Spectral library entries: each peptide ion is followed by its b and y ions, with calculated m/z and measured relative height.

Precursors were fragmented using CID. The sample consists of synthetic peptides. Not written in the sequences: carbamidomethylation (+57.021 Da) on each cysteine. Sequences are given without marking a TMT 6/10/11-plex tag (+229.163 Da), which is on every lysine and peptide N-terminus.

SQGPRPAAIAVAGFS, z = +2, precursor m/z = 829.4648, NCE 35
317.202  2 "b1"
445.261  2 "b2"
497.785  3 "b8++"
502.282  2 "b3"
554.327  12 "b9++"
589.846  45 "b10++"
639.380  55 "b11++"
674.899  55 "b12++"
703.409  100 "b13++"
755.436  5 "b5"
776.943  55 "b14++"
806.441  2 "y9"
923.526  1 "b7"
994.563  2 "b8"
1107.647  6 "b9"
1156.647  3 "y12"
1178.684  9 "b10"
1213.669  4 "y13"
1277.753  9 "b11"
1348.790  3 "b12"
1405.811  4 "b13"

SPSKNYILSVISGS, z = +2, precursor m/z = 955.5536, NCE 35
317.202  3 "b1"
624.871  44 "b7++"
662.372  2 "y7"
681.413  66 "b8++"
724.929  78 "b9++"
774.464  100 "b10++"
797.456  5 "y13++"
831.006  95 "b11++"
858.545  8 "b4"
874.522  53 "b12++"
903.032  19 "b13++"
938.519  10 "y9"
972.588  3 "b5"
1135.651  7 "b6"
1248.735  14 "b7"
1361.819  10 "b8"
1448.851  3 "b9"
1547.920  2 "b10"
1593.905  7 "y13"

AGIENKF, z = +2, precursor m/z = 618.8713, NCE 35
301.207  22 "b1"
358.229  25 "b2"
471.313  37 "b3"
523.344  16 "y2"
536.332  100 "b6++"
600.355  58 "b4"
637.387  55 "y3"
714.398  14 "b5"
766.430  46 "y4"
879.514  11 "y5"
936.535  60 "y6"

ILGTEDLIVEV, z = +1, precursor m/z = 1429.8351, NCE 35
456.338  2 "b2"
513.360  2 "b3"
614.407  3 "b4"
743.450  9 "b5"
858.477  53 "b6"
971.561  54 "b7"
1084.645  100 "b8"
1087.588  2 "y10"
1183.714  80 "b9"
1312.756  65 "b10"

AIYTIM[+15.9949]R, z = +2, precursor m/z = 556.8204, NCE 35
175.119  25 "y1"
268.647  1 "y4++"
301.207  35 "b1"
414.291  38 "b2"
435.238  7 "y3"
536.286  18 "y4"
577.355  22 "b3"
678.402  42 "b4"
699.349  31 "y5"
791.486  100 "b5"
812.433  33 "y6"
938.522  43 "b6"

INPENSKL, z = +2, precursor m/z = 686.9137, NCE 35
343.254  23 "b1"
345.721  3 "y4++"
457.297  23 "b2"
458.769  7 "y6++"
489.360  4 "y2"
515.790  7 "y7++"
554.350  4 "b3"
576.392  4 "y3"
621.366  100 "b7++"
690.435  3 "y4"
797.435  3 "b5"
819.477  3 "y5"
884.468  1 "b6"
916.530  29 "y6"
1030.573  26 "y7"

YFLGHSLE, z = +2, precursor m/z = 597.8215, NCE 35
261.145  2 "y2"
348.177  2 "y3"
393.234  2 "b1"
401.708  2 "y7++"
424.237  39 "b5++"
467.753  100 "b6++"
485.235  5 "y4"
524.295  44 "b7++"
540.302  5 "b2"
542.257  4 "y5"
653.386  8 "b3"
655.341  2 "y6"
710.407  20 "b4"
847.466  18 "b5"
934.498  4 "b6"